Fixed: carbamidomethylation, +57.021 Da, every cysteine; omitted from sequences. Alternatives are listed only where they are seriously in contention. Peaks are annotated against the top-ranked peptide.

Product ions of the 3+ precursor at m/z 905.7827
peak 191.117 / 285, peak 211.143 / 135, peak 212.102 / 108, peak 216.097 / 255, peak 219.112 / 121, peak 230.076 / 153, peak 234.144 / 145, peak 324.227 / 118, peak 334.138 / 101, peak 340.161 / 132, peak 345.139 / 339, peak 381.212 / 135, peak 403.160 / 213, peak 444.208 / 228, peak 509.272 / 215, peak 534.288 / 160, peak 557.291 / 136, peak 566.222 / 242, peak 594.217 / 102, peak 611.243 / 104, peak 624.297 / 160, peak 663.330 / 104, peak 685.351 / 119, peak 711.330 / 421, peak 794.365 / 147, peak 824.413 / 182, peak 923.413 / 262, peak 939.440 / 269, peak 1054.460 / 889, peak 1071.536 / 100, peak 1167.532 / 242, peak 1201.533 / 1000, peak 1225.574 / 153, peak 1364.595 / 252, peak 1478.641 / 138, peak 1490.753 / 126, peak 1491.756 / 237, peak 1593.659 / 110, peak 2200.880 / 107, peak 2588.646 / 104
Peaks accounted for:
ion	m/z
y6	534.29
y7 +E	663.33
y8 +M	794.37
y9 +E	923.41
y10 +M	1054.46
y11 +I	1167.53
y14 +PLL	1490.75
b2 +TN	216.10
b3 +E	345.14
b4 +V	444.21
b5 +I	557.29
b6 +Q	685.35
b11	1225.57
internal PLL	324.23
internal PNQ	340.16
Peptide: TNEVIQSNPNQPLLIMEMETGASAK
Estimated probability: 0.98
Other contenders: none in contention
Mods: none
Chemical formula: C114H191N31O41S2
Theoretical neutral mass: 2714.3255 Da
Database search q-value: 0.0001
Source protein: Alanine--tRNA ligase (AARS, A0A671VHR4)
Location: 853-877
Observed mass: 2714.326 Da
Another precursor seems to contribute: FADNYFDDISDQFSK, 2+, precursor 906.39. Ions: b2 219.11, y2 234.14, b3 334.14, y3 381.21, y4 509.27, b5 611.24, y5 624.30, y6 711.33, y7 824.41, y8 939.44, y10 1201.53, y11 1364.60, y12 1478.64, y13 1593.66

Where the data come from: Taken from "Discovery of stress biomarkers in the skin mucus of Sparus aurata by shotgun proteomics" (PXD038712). This sample is of Sparus aurata origin. Protease: trypsin. The experiment used Q Exactive as its mass spectrometer.